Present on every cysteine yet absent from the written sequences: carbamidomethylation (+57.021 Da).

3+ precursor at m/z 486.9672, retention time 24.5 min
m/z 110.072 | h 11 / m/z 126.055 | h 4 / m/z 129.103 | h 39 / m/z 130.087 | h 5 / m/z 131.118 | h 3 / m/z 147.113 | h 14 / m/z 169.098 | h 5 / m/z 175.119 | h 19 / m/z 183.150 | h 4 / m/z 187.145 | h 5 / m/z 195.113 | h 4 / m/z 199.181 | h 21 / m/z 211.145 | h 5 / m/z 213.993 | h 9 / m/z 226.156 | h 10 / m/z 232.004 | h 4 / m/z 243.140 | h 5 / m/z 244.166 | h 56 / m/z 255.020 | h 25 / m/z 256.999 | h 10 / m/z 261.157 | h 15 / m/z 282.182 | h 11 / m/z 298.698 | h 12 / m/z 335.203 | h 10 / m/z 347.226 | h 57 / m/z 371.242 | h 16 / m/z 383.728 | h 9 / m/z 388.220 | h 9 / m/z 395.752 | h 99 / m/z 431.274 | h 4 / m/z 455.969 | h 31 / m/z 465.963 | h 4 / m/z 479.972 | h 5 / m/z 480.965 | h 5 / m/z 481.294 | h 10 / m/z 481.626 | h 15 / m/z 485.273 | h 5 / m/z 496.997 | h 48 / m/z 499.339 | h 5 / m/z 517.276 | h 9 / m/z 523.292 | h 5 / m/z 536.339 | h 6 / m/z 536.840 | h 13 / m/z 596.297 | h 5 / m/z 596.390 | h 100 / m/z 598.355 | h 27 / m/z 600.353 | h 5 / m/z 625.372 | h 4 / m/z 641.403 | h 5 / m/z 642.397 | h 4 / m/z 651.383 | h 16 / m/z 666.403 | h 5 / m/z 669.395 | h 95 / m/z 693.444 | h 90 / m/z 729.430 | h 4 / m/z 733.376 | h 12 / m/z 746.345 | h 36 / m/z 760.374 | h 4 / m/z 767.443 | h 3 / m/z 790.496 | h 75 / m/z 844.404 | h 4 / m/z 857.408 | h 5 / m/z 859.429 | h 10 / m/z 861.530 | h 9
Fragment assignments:
175.119 y1 +R
371.242 y3 +PV
499.339 y4 +K
596.390 y5 +P
298.698 y5++
693.444 y6 +P
347.226 y6++
790.496 y7 +P
395.752 y7++
861.530 y8 +A
431.274 y8++
536.339 y10++ +PL
388.220 b4
485.273 b5 +P
243.140 b5++
598.355 b6 +L
669.395 b7 +A
335.203 b7++
383.728 b8++ +P
169.098 b2-NH3
651.383 b7-H2O
641.403 a7
480.965 precursor-H2O+++
481.294 precursor-NH3+++
183.150 PL-CO internal
195.113 PP internal
211.145 PL internal
226.156 PK internal
282.182 PLA internal
481.626 precursor-NH3+++ M+1
ID: KGTTPLAPPPKPVR
Probability: 99%
Theoretical neutral mass: 1457.8718 Da; Mass error: +5.4 ppm; Explained intensity: 63%; Cleavages seen: 9 of 13; Organism: Homo sapiens; Stretches of unproven order: K1-T4, P12-V13

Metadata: The sample was prepared from Homo sapiens. Peptide fragmentation: HCD.